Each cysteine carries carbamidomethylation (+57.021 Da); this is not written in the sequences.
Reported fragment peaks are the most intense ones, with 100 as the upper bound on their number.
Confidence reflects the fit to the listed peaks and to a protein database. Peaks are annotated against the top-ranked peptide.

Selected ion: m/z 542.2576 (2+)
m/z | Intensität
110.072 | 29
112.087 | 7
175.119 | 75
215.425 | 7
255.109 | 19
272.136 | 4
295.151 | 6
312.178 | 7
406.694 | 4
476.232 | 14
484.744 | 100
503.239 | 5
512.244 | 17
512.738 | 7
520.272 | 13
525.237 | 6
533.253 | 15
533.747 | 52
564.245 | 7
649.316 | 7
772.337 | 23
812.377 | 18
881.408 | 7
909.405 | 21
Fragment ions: [(484.744, "y7++"), (175.119, "y1"), (533.747, "p-NH3++"), (110.072, "imm(H)"), (772.337, "b6"), (255.109, "b2-NH3"), (812.377, "y6"), (533.253, "p-H2O++"), (476.232, "y7-NH3++"), (520.272, "y4"), (564.245, "b4"), (112.087, "imm(R-NH3)"), (312.178, "y2"), (649.316, "y5"), (295.151, "y2-NH3"), (272.136, "b2"), (406.694, "y6++")]
Interpretation: DRYEAHHR (confident)
Molecular formula: C45H66N18O14
Calculated mass: 1082.5006 Da
Precursor error: +0.1 ppm
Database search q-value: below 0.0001
Protein: ATP-dependent protease, Hsp 100, part of multi-chaperone system with DnaK, DnaJ, and GrpE (clpB, Q0RB85)
Organism: Frankia alni

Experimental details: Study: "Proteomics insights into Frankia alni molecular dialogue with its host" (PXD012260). The sample derives from Frankia alni ACN14a. Sample conditions: strain: ACN14a. Proteolysis: trypsin. Instrument = Q Exactive.